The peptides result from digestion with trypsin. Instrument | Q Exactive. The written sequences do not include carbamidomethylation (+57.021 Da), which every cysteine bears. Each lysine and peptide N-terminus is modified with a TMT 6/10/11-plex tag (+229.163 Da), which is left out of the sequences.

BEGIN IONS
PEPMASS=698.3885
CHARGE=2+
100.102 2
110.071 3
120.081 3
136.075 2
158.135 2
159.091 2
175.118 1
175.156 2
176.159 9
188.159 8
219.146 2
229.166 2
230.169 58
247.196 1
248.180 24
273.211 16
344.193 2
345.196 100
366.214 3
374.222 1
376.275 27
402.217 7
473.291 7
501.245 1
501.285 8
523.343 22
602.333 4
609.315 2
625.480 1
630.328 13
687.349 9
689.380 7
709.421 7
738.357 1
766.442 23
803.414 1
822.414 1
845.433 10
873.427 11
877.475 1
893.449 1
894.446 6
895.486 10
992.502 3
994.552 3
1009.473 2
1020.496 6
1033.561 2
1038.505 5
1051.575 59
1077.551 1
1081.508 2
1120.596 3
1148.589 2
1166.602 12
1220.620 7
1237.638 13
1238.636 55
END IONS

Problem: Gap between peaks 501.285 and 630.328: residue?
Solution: That is a gap of 129.043, so it matches glutamate (E) (residue mass 129.043).

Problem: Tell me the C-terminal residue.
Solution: Residue: lysine (K).

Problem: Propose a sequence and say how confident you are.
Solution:
#1 N(deam)GVEGWFK (very high)

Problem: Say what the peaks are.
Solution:
mz,ion
376.28,y1 +K
523.34,y2 +F
709.42,y3 +W
766.44,y4 +G
895.49,y5 +E
994.55,y6 +V
1051.58,y7 +G
345.20,b1 +N(deam)
402.22,b2 +G
501.29,b3 +V
630.33,b4 +E
687.35,b5 +G
873.43,b6 +W
1020.50,b7 +F
877.48,y5-H2O
1033.56,y7-H2O
374.22,a2
473.29,a3
602.33,a4
845.43,a6
992.50,a7
689.38,precursor-H2O++
120.08,Imm-F
159.09,Imm-W
230.17,tag ion

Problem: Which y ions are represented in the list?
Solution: y1, y2, y3, y4, y5, y6 and y7.

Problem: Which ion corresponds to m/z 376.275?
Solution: At m/z 376.275 the ion is y1, which denotes the last residue (K), charge 1+.

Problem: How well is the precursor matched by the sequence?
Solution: Calculated m/z: 698.3873; error: +1.8 ppm.

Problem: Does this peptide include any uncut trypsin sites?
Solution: No missed cleavages.